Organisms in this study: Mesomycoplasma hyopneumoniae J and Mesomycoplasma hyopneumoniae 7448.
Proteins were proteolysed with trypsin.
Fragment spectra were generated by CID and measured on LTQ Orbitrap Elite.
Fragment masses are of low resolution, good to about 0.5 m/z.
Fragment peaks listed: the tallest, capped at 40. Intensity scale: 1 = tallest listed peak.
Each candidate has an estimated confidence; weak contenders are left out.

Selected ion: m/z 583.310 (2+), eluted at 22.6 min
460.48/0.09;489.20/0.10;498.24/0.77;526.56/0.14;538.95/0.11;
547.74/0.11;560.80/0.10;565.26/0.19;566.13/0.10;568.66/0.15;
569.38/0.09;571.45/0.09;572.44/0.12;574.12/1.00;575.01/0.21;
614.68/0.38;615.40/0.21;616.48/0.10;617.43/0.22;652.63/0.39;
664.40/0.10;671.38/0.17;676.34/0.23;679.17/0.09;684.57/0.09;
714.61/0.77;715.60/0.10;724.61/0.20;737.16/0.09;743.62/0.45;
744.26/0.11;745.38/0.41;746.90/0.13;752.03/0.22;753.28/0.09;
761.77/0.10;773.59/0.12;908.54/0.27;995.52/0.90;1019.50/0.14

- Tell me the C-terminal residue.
  Lysine (K).

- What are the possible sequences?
  GISYQDEILK
Est. probability: 0.99

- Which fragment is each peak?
  - y8^2, 498.24
- p-18^2, 574.12
- y5, 617.43
- b6, 664.40
- y6, 745.38
- y7, 908.54
- y8, 995.52
- b9, 1019.50

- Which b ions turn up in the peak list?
  b6 and b9.